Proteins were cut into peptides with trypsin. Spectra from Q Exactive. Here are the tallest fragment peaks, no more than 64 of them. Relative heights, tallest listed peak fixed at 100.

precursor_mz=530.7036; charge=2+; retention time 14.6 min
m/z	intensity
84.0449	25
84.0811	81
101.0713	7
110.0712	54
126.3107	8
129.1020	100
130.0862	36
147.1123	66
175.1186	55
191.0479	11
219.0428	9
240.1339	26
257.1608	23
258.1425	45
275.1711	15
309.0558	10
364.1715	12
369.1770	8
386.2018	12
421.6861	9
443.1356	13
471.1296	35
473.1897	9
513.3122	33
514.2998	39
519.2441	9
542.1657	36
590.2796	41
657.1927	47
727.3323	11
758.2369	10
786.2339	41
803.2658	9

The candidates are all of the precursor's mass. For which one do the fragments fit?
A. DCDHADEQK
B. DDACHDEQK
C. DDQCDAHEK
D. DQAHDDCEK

Selected: A, DCDHADEQK.

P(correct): 0.99
Interpreted peaks: immonium E-H2O 84.0449 | immonium K-NH3 84.0811 | immonium Q 101.0713 | immonium H 110.0712 | y1-H2O 129.1020 | y1-NH3 130.0862 | y1 147.1123 | a2 191.0479 | b2 219.0428 | y2-H2O 257.1608 | y2-NH3 258.1425 | y2 275.1711 | y6²⁺ 364.1715 | y3-H2O 386.2018 | y7²⁺ 421.6861 | a4 443.1356 | b4 471.1296 | y8²⁺ 473.1897 | y4 519.2441 | b5 542.1657 | y5 590.2796 | b6 657.1927 | y6 727.3323 | a7 758.2369 | b7 786.2339